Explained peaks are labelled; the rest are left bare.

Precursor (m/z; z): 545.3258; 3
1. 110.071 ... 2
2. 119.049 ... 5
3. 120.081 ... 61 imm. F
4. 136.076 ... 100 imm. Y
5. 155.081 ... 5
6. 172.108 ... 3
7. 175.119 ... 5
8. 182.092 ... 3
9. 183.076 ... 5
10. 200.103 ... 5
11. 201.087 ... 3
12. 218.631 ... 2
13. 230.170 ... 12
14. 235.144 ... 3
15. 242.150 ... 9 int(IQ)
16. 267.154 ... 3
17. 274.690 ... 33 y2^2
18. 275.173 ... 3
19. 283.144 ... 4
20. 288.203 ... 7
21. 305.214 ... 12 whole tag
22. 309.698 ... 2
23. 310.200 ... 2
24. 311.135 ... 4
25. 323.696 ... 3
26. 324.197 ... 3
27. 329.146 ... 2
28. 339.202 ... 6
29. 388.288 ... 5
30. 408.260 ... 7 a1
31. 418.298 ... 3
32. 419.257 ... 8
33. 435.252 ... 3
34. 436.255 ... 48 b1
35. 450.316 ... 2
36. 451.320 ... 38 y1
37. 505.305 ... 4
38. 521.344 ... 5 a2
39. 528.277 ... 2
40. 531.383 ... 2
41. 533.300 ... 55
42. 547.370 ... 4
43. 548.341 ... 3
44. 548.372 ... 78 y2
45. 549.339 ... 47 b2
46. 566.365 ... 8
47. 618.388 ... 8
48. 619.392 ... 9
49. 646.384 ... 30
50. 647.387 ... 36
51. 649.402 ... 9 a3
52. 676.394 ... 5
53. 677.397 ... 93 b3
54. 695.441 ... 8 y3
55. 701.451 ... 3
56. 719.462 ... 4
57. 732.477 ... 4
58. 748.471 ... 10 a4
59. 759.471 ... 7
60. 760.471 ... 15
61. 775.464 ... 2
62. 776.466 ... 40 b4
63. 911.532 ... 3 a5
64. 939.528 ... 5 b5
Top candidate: (+304.21)-MIQVYFPK(+304.21)
Est. probability: 99%
Modifications: a TMTpro tag on the N-terminus and a TMTpro tag on K8; Molecular formula: C66[13C]14H126N12[15N]4O17S; Calculated mass: 1632.9559 Da; Precursor mass error: -0.2 ppm; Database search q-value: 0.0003; Organism: Homo sapiens; Order not fixed by the main ion series: none

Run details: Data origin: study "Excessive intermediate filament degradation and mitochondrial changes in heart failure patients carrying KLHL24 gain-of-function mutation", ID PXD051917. The sample originates from Homo sapiens. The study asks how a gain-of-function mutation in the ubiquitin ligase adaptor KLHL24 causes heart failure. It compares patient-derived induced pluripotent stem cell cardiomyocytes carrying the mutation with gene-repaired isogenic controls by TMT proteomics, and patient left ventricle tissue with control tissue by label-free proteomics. Protein cleavage by trypsin. The instrument was Orbitrap Exploris 480, and the fragmentation method was HCD.